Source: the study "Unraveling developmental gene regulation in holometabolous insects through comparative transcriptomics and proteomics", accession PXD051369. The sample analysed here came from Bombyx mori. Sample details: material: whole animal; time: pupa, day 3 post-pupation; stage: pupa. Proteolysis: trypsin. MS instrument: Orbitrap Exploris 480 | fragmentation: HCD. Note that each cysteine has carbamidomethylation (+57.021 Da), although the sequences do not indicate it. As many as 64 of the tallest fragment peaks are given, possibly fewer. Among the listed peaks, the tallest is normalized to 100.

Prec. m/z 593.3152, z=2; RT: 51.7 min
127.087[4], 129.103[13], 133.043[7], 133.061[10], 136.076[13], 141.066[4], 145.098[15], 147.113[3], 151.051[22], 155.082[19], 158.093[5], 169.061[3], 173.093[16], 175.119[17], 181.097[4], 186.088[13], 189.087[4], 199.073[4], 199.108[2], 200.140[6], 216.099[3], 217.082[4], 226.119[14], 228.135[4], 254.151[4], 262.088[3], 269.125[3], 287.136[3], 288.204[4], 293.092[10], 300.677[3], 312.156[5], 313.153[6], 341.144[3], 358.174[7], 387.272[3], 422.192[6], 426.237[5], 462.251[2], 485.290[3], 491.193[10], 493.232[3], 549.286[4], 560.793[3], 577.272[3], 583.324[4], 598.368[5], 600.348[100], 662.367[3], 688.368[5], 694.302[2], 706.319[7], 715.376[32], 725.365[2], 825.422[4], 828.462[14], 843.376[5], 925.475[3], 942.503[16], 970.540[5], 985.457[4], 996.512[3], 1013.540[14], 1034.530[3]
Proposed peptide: ATANIDPNTLR
Confidence in the match: 99%
Elemental formula: C49H84N16O18 | Calculated monoisotopic mass: 1184.6149 Da | Intensity explained: 63% | Bonds covered: 7 of 10 | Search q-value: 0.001 | Protein: Serpin domain-containing protein (693100, A0A8R2QXL9) | Species: Bombyx mori | Neutral mass: 1184.616 Da | Cleavage: one end was not made by the enzyme | Residues the ladder does not order: A1-T2, P7-T9
Peak annotations: 600.348 y5; 715.376 y6; 155.082 b2-H2O; 175.119 y1; 942.503 y8; 173.093 b2; 145.098 a2; 226.119 b3-H2O; 828.462 y7; 1013.540 y9; 186.088 internal AN; 358.174 b4; 313.153 internal PNT; 200.140 internal NI-CO; 158.093 y1-NH3; 426.237 internal PNTL; 583.324 y5-NH3; 288.204 y2; 549.286 y10-NH3++; 228.135 internal NI; 269.125 internal TAN-H2O; 996.512 y9-NH3; 287.136 internal TAN; 341.144 b4-NH3; 216.099 internal NT; 300.677 y5++; 925.475 y8-NH3